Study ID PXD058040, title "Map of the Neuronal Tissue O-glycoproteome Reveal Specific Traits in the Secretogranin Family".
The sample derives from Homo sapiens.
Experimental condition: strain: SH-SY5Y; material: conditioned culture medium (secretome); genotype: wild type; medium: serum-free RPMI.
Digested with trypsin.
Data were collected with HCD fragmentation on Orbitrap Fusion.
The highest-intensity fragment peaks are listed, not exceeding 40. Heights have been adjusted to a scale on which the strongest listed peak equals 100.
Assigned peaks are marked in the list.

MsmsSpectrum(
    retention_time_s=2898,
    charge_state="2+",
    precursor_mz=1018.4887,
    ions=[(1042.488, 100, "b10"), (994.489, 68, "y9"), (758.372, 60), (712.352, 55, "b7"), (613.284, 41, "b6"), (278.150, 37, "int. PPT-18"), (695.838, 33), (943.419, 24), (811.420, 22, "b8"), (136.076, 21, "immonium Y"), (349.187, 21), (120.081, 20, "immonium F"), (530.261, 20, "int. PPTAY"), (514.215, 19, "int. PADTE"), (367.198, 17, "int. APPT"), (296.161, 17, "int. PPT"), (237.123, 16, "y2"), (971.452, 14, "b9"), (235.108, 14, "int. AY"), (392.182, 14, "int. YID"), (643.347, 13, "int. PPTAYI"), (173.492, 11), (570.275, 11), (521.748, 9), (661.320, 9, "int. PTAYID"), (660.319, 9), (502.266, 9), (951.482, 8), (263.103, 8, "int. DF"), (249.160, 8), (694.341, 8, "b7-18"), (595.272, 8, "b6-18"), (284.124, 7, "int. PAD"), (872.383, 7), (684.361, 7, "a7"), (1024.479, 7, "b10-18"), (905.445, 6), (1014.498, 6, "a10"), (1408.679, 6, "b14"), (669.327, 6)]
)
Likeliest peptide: VPADTEVVC[+57.0215]APPTAYIDFA
Probability: 90%
Monoisotopic mass: 2034.9608 Da
Error: +1.0 ppm
Share of listed intensity explained: 72%
Cleavages seen: 7 of 18
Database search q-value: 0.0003
Measured neutral mass: 2034.963 Da
Peptide ends: one end was not made by the enzyme